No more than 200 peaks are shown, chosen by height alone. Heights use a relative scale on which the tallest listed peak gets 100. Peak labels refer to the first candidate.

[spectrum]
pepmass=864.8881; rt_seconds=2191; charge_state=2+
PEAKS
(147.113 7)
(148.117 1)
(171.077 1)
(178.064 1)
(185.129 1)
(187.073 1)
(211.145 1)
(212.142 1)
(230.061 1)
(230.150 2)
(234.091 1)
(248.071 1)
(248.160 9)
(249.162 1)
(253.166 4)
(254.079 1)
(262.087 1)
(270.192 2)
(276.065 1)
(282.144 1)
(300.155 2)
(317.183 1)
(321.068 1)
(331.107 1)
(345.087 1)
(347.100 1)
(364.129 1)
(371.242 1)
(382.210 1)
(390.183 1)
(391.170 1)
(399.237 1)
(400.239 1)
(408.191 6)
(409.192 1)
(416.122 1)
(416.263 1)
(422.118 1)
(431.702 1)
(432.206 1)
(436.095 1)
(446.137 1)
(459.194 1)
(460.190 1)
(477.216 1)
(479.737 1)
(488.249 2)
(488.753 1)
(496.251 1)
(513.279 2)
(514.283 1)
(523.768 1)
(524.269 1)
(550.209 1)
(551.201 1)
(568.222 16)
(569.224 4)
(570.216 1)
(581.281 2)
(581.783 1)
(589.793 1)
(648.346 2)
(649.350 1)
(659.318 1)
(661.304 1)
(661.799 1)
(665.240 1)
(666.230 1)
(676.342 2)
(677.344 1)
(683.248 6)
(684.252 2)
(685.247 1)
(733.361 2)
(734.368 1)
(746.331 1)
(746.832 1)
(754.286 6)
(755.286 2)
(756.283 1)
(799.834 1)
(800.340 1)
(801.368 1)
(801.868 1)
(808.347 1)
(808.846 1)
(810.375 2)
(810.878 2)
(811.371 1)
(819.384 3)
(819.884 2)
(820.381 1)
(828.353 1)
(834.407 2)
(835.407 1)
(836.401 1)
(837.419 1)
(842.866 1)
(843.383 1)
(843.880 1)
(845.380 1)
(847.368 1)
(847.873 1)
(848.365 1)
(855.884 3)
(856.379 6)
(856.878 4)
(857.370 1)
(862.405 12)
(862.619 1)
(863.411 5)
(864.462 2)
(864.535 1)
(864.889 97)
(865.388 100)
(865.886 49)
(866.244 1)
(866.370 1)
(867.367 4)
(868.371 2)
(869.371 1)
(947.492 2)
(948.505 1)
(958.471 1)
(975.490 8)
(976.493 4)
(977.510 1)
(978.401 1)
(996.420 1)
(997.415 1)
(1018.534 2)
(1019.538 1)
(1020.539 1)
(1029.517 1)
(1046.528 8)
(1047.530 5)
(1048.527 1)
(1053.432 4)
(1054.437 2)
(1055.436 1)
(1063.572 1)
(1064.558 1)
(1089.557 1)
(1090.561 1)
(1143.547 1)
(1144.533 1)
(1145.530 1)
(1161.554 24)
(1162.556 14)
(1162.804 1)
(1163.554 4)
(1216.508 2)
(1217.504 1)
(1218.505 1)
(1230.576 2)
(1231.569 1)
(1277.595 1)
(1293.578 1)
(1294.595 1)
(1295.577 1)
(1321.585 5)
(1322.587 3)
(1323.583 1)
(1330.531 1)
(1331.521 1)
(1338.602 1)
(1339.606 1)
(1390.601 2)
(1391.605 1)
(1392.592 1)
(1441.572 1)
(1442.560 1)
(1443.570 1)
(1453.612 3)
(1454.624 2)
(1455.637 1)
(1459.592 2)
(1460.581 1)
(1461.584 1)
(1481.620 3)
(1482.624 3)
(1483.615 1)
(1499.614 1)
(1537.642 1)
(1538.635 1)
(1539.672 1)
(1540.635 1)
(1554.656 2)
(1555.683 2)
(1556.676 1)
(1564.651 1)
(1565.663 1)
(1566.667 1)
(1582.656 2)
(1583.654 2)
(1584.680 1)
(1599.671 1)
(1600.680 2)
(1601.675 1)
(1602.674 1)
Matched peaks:
  147.113 y1
  248.160 y2
  408.191 y3
  568.222 y4
  683.248 y5
  754.286 y6
  867.367 y7
  996.420 y8
  1053.432 y9
  1216.508 y10
  1330.531 y11
  1459.592 y12
  808.347 y13²⁺
  270.192 b2
  399.237 b3
  513.279 b4
  676.342 b5
  733.361 b6
  862.405 b7
  431.702 b7²⁺
  975.490 b8
  488.249 b8²⁺
  1046.528 b9
  523.768 b9²⁺
  1161.554 b10
  581.281 b10²⁺
  1321.585 b11
  1481.620 b12
  1582.656 b13
  230.150 y2-H2O
  390.183 y3-H2O
  550.209 y4-H2O
  551.201 y4-NH3
  665.240 y5-H2O
  978.401 y8-H2O
  1441.572 y12-H2O
  799.834 y13-NH3²⁺
  253.166 b2-NH3
  382.210 b3-NH3
  496.251 b4-NH3
  659.318 b5-NH3
  845.380 b7-NH3
  958.471 b8-NH3
  479.737 b8-NH3²⁺
  1143.547 b10-H2O
  1144.533 b10-NH3
  1564.651 b13-H2O
  371.242 a3
  648.346 a5
  834.407 a7
  947.492 a8
  1018.534 a9
  1453.612 a12
  855.884 prec-H2O²⁺
  856.379 prec-NH3²⁺
  864.889 prec²⁺
  185.129 internal-LA
  187.073 internal-GE
  234.091 internal-C[Carbamidomethyl]T-CO
  248.071 internal-DC[Carbamidomethyl]-CO
  262.087 internal-C[Carbamidomethyl]T
  276.065 internal-DC[Carbamidomethyl]
  282.144 internal-GEL-H2O
  300.155 internal-GEL
  321.068 internal-C[Carbamidomethyl]C[Carbamidomethyl]
  347.100 internal-ADC[Carbamidomethyl]
  422.118 internal-C[Carbamidomethyl]C[Carbamidomethyl]T
  436.095 internal-DC[Carbamidomethyl]C[Carbamidomethyl]
  148.117 y1+i
  249.162 y2+i
  400.239 b3+i
  409.192 y3+i
  432.206 b7²⁺+i
  488.753 b8²⁺+i
  514.283 b4+i
  524.269 b9²⁺+i
  569.224 y4+i
  581.783 b10²⁺+i
  649.350 a5+i
  677.344 b5+i
  684.252 y5+i
  734.368 b6+i
  755.286 y6+i
  756.283 y6+2i
  800.340 y13-NH3²⁺+i
  808.846 y13²⁺+i
  835.407 a7+i
  856.878 prec-NH3²⁺+i
  863.411 b7+i
  865.388 prec²⁺+i
  865.886 prec²⁺+2i
  868.371 y7+i
  869.371 y7+2i
  976.493 b8+i
  997.415 y8+i
  1019.538 a9+i
  1020.539 a9+2i
  1047.530 b9+i
  1048.527 b9+2i
  1054.437 y9+i
  1055.436 y9+2i
  1145.530 b10-NH3+i
  1162.556 b10+i
  1163.554 b10+2i
  1217.504 y10+i
  1218.505 y10+2i
  1322.587 b11+i
  1323.583 b11+2i
  1454.624 a12+i
  1455.637 a12+2i
  1482.624 b12+i
  1483.615 b12+2i
  1565.663 b13-H2O+i
  1566.667 b13-H2O+2i
  1583.654 b13+i
Suggested sequence: LRENYGELADC[Carbamidomethyl]C[Carbamidomethyl]TK
Probability: 99%
Modified residues: carbamidomethylation on C11 and carbamidomethylation on C12 | Error: +0.5 ppm | Explained intensity: 88% | Cleavages seen: 13 of 13 | Source protein: Albumin (Alb, P07724) | Residues: 104-117 | Precursor neutral mass: 1727.762 Da | Specificity: one end was not made by the enzyme

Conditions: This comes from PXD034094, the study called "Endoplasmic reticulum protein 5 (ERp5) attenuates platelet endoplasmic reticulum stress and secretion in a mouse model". The sample under study is from Mus musculus. Sample details: genotype: wild type; material: platelet releasate; treatment: thrombin 0.5 U/ml; time: 5 min; sex: male. The enzyme used for digestion was trypsin. Recorded with HCD fragmentation (instrument: Q Exactive HF).